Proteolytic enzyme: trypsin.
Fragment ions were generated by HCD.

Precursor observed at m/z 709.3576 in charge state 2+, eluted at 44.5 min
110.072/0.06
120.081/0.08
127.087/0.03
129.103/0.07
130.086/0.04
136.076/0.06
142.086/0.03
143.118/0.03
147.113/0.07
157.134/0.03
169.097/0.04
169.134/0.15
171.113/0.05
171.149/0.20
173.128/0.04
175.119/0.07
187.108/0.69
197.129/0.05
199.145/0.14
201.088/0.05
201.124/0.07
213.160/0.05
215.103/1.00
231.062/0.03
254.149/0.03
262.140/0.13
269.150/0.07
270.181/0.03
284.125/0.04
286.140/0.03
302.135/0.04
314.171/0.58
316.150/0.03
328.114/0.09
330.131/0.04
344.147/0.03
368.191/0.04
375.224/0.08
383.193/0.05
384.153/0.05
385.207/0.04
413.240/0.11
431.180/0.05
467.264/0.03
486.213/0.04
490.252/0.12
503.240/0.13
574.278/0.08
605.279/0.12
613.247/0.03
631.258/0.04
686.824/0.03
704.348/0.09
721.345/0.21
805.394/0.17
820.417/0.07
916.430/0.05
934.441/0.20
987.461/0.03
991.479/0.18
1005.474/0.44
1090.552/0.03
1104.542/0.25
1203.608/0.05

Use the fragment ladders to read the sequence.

From precursor m/z 709.3576 and charge 2+, the neutral mass comes to 1416.701 Da.

The y series is read from the C-terminus and starts from water plus a proton (19.018):
y1 147.113: +128.095 = K
y2 262.140: +115.027 = D
y3 375.224: +113.084 = L/I
y4 490.252: +115.028 = D
y5 605.279: +115.027 = D
y6 704.348: +99.069 = V
y7 805.394: +101.046 = T
y8 934.441: +129.047 = E
y9 1005.474: +71.033 = A
y10 1104.542: +99.068 = V
y11 1203.608: +99.066 = V
Going from the last y ion to the whole peptide (MH+): 214.10 = a gap consistent with D + V

b series, reading in from the N-terminus, initial value a proton (1.007):
b2 215.103: +214.096 = a gap consistent with D + V
b3 314.171: +99.068 = V
b4 413.240: +99.069 = V

From these steps alone: [gap 214.096]VVAETVDDLDK. Any L could be I.

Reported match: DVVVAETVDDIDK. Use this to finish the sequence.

214.096 Da is DV, whose residues add up to 214.095.
The peptide's calculated mass is 1416.698 Da.

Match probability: 99%
Identified fragments: 147.113 (y(1)) | 262.140 (y(2)) | 375.224 (y(3)) | 490.252 (y(4)) | 605.279 (y(5)) | 704.348 (y(6)) | 805.394 (y(7)) | 934.441 (y(8)) | 1005.474 (y(9)) | 503.240 (y(9)²⁺) | 1104.542 (y(10)) | 1203.608 (y(11)) | 215.103 (b(2)) | 314.171 (b(3)) | 413.240 (b(4)) | 129.103 (y(1)-H2O) | 130.086 (y(1)-NH3) | 916.430 (y(8)-H2O) | 987.461 (y(9)-H2O) | 187.108 (a(2)) | 143.118 (internal VA-CO) | 171.113 (internal VA) | 171.149 (internal VV-CO) | 173.128 (internal TV-CO) | 199.145 (internal VV) | 201.088 (internal AE) | 201.124 (internal TV) | 231.062 (internal DD) | 270.181 (internal VVA) | 284.125 (internal AET-H2O) | 302.135 (internal AET) | 316.150 (internal TVD) | 330.131 (internal VDD) | 344.147 (internal DDI) | 431.180 (internal TVDD)